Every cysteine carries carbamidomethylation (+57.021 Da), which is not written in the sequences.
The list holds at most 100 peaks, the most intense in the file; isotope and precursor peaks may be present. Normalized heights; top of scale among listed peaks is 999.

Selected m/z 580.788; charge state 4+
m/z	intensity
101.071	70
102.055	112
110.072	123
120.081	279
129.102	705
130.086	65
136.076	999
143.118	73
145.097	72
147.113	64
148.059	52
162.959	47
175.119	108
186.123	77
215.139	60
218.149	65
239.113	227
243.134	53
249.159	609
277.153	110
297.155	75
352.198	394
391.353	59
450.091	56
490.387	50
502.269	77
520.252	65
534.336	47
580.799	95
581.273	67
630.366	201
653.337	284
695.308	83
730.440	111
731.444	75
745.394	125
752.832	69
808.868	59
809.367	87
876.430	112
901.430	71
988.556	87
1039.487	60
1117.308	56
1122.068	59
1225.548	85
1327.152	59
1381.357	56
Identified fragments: 102.055 [imm(E)], 136.076 [imm(Y)], 175.119 [y1], 186.123 [internal GK], 215.139 [internal LE-28], 243.134 [internal LE], 249.159 [a2], 277.153 [b2], 502.269 [y4], 520.252 [y8^2], 630.366 [y5], 745.394 [y6], 808.868 [y13^2], 809.367 [y13^2 iso1], 876.430 [y7], 901.430 [y15^2], 1039.487 [y8], 1225.548 [y10]
Rank 1: IYLEGKIDYGEYMDKNNVR
P(correct): 99%
Mods: none; Chemical formula: C103H158N26O33S; Monoisotopic mass: 2319.1205 Da; Intensity explained: 46%; Bond coverage: 10 of 18; Protein: Single-stranded DNA-binding protein, mitochondrial (SSBP1, Q04837); Residues: 108-126; Residues whose order the peaks leave open: I1-Y2, L3-E4, G5-K6, I7-Y9, G10-E11, N16-V18

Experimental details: Species: Homo sapiens. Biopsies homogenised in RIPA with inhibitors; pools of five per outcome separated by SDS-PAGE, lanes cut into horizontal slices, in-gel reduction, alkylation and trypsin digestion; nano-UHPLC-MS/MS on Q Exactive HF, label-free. Conditions of this sample: run type: fraction series; material: kidney cortex biopsy, pooled; fraction: gel slice 22. For digestion, trypsin was used. Acquisition instrument: Q Exactive HF.